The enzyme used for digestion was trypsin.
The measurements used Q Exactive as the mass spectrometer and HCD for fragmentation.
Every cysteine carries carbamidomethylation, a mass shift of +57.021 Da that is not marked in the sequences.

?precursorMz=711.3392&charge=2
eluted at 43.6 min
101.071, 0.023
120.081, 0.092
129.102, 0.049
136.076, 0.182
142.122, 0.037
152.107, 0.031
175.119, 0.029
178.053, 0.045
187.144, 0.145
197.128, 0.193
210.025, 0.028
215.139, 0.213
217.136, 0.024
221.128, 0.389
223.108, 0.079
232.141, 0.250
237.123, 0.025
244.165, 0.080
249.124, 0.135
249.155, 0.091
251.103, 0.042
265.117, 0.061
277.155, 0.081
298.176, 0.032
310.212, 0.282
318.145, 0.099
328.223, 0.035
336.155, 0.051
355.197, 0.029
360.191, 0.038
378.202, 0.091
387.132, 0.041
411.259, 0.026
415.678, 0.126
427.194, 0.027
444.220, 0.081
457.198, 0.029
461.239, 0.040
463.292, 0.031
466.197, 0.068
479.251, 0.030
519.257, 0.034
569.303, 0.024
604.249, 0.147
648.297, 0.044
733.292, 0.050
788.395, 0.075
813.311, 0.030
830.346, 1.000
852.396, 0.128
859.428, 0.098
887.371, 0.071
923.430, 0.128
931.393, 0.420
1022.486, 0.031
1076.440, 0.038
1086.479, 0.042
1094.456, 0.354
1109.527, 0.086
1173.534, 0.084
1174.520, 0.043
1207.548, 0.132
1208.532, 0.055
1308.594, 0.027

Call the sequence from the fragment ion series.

Precursor m/z = 711.3392, charge = 2+, neutral mass = 1420.664 Da.

From a start of water plus a proton (19.018), the y ions read from the C-terminal end:
y1 175.119: +156.101 = R
y2 232.141: +57.022 = G
y4 444.220: +212.079 = a gap (could be D + P, in either order)
y5 604.249: +160.029 = C(+57.02)
y6 733.292: +129.043 = E
y7 830.346: +97.054 = P
y8 931.393: +101.047 = T
y9 1094.456: +163.063 = Y
y10 1207.548: +113.092 = L/I
y11 1308.594: +101.046 = T
From the end of the y ladder to the whole peptide (MH+): 113.08 = L/I

b series, read from the N-terminus, beginning at a proton (1.007):
b2 215.139: +214.132 = a gap (could be L/I + T, in either order)
b3 328.223: +113.084 = L/I

That gives LTLYTPEC(212.079 Da)GR; these steps do not settle the rest. Leu and Ile weigh the same, so both are written L.

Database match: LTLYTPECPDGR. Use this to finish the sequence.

PD weighs 212.080, for the gap of 212.079.
Calculated mass 1420.666 Da; observed 1420.664 Da.

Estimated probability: 0.99
Matched peaks:
136.076: imm(Y)
175.119: y1
187.144: a2
197.128: b2-H2O
215.139: b2
232.141: y2
237.123: internal-YT-CO
265.117: internal-YT
277.155: internal-LY
310.212: b3-H2O
328.223: b3
360.191: internal-TLY-H2O
378.202: internal-TLY
387.132: internal-PEC
415.678: y7 2+
427.194: y4-NH3
444.220: y4
457.198: y8-H2O 2+
466.197: y8 2+
479.251: internal-TLYT
604.249: y5
733.292: y6
830.346: y7
931.393: y8
1076.440: y9-H2O
1094.456: y9
1207.548: y10
1308.594: y11